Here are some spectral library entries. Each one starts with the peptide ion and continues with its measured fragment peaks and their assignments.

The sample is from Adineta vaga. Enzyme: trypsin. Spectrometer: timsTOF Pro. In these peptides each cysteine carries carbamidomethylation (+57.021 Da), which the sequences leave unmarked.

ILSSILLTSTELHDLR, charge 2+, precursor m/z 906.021
(252.134,3)
(254.460,2)
(270.149,4)
(280.139,2)
(288.204,18) "y(2)"
(296.197,7) "b(3)-18"
(314.212,4) "b(3)"
(356.221,2)
(365.219,7)
(374.250,5)
(383.230,13) "b(4)-18"
(397.247,2)
(401.240,23) "b(4)"
(403.232,6) "y(3)"
(427.298,2)
(454.311,2)
(468.324,2)
(469.305,2)
(478.301,6)
(486.328,7) "a(5)"
(496.313,9) "b(5)-18"
(497.318,9)
(514.328,25) "b(5)"
(517.259,3)
(522.335,2)
(522.369,7)
(528.346,3)
(540.284,7) "y(4)"
(540.383,5)
(582.386,4)
(591.384,10)
(593.316,2)
(597.358,3)
(609.400,20) "b(6)-18"
(615.369,5)
(627.408,30) "b(6)"
(653.375,14) "y(5)"
(666.428,2)
(695.481,4)
(710.455,4)
(712.458,2)
(712.491,6)
(722.485,4) "b(7)-18"
(740.494,8) "b(7)"
(742.486,2)
(749.417,5) "y(13)^2"
(749.924,5) "y(13)^2+i"
(823.533,3) "b(8)-18"
(849.977,4)
(883.463,10) "y(7)"
(897.013,5) "parent-18^2"
(910.560,4) "b(9)-18"
(970.461,9)
(970.495,26) "y(8)"
(1053.535,3) "y(9)-18"
(1054.529,4) "y(9)-17"
(1071.544,58) "y(9)"
(1184.631,36) "y(10)"
(1185.600,2)
(1297.709,32) "y(11)"
(1523.832,2) "b(14)"
(1562.824,10)
(1584.857,24) "y(14)"
(1811.029,100) "parent"
Confidence: very high

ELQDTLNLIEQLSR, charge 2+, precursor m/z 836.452
(353.182,16) "b(3)-18"
(375.236,12) "y(3)"
(468.212,9) "b(4)-18"
(486.212,10)
(503.297,27) "y(4)"
(551.241,23)
(566.326,8)
(569.258,39) "b(5)-18"
(583.321,10)
(587.269,20) "b(5)"
(614.325,9) "y(5)-18"
(632.337,98) "y(5)"
(642.319,10)
(654.352,9)
(656.320,9)
(664.330,17)
(668.327,10)
(682.346,23) "b(6)-18"
(682.358,11)
(700.353,9) "b(6)"
(728.391,9) "y(6)-17"
(731.328,9)
(745.420,81) "y(6)"
(746.395,10)
(795.375,11)
(798.431,11)
(814.395,9) "b(7)"
(827.449,8) "parent-18^2"
(858.506,35) "y(7)"
(892.447,8)
(909.473,13) "b(8)-18"
(927.479,19) "b(8)"
(953.548,14)
(957.490,16)
(972.549,71) "y(8)"
(983.505,12)
(1010.560,44)
(1040.559,11) "b(9)"
(1081.599,17)
(1085.636,51) "y(9)"
(1180.670,19)
(1186.684,26) "y(10)"
(1301.705,32) "y(11)"
(1313.634,11)
(1411.750,42) "y(12)-18"
(1429.763,41) "y(12)"
(1635.858,17)
(1654.850,17)
(1654.868,17)
(1671.905,24)
(1915.978,20)
(1952.958,8)
(1969.994,17)
(2029.073,22)
(2057.038,40)
(2158.099,12)
(2186.079,48)
(2259.154,19)
(2266.137,9)
(2285.144,100)
(2487.275,12)
(3838.750,17)
(3841.819,18)
(5000.000,98)
Confidence: very high

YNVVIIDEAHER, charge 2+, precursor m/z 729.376
(214.103,3)
(226.154,3)
(233.092,3)
(244.063,4)
(261.088,8) "b(2)-17"
(278.115,29) "b(2)"
(304.162,6) "y(2)"
(313.189,8) "int NVV"
(321.160,3)
(327.206,3)
(332.159,4)
(338.161,2)
(377.185,35) "b(3)"
(391.199,4)
(411.222,3)
(426.273,2) "int NVVI"
(427.273,3)
(431.234,5)
(448.266,4)
(476.250,20) "b(4)"
(478.247,4)
(478.265,3)
(490.269,2)
(491.756,4) "y(8)^2"
(512.254,4) "y(4)"
(513.263,4)
(515.770,4)
(527.364,2)
(541.289,6) "y(9)^2"
(563.250,2)
(566.260,3)
(571.821,3)
(572.306,6) "b(5)-17"
(589.334,5) "b(5)"
(590.822,8) "y(10)^2"
(614.843,5)
(622.832,3)
(625.282,2)
(630.336,3)
(632.812,3)
(639.826,3)
(641.302,19) "y(5)"
(641.347,4)
(647.843,3) "y(11)^2"
(653.320,3)
(680.432,3)
(756.328,34) "y(6)"
(778.416,3)
(845.412,6)
(846.427,5)
(869.413,74) "y(7)"
(870.445,3)
(870.490,4)
(982.497,100) "y(8)"
(993.506,2)
(1016.509,4)
(1017.609,3)
(1081.562,65) "y(9)"
(1180.636,27) "y(10)"
(1295.704,3)
(1439.697,9)
(1457.728,15)
(1457.771,32)
(1459.798,9)
Confidence: very high